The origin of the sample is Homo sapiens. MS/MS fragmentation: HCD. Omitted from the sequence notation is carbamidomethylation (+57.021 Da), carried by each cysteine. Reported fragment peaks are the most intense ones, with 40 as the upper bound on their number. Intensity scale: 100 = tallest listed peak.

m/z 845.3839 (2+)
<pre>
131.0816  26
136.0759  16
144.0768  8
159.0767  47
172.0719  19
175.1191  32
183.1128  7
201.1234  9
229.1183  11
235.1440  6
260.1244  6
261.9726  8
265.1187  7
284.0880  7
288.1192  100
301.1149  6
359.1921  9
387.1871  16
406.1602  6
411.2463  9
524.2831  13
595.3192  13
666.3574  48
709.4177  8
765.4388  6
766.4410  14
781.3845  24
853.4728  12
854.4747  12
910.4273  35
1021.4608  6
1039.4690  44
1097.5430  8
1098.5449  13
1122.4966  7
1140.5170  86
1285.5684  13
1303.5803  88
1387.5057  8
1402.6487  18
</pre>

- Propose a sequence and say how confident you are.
  SAEVYTEEDAASYVR (confidence 0.99)

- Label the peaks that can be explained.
  a2 (131.0816); imm. Y (136.0759); b2 (159.0767); y1 (175.1191); internal-EV-CO (201.1234); internal-EV (229.1183); a3 (260.1244); internal-YT (265.1187); b3 (288.1192); a4 (359.1921); b4 (387.1871); y4 (524.2831); y5 (595.3192); y6 (666.3574); y7 (781.3845); y8 (910.4273); y9-H2O (1021.4608); y9 (1039.4690); y10-H2O (1122.4966); y10 (1140.5170); y11-H2O (1285.5684); y11 (1303.5803); y12 (1402.6487)

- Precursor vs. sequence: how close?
  With a calculated m/z of 845.3838, the error comes to +0.2 ppm.

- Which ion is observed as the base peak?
  m/z 288.1192 corresponds to b3, i.e. the first 3 residues (SAE), charge 1+.

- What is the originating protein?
  cAMP-dependent protein kinase type I-alpha regulatory subunit (PRKAR1A, P10644), residues 101 to 115.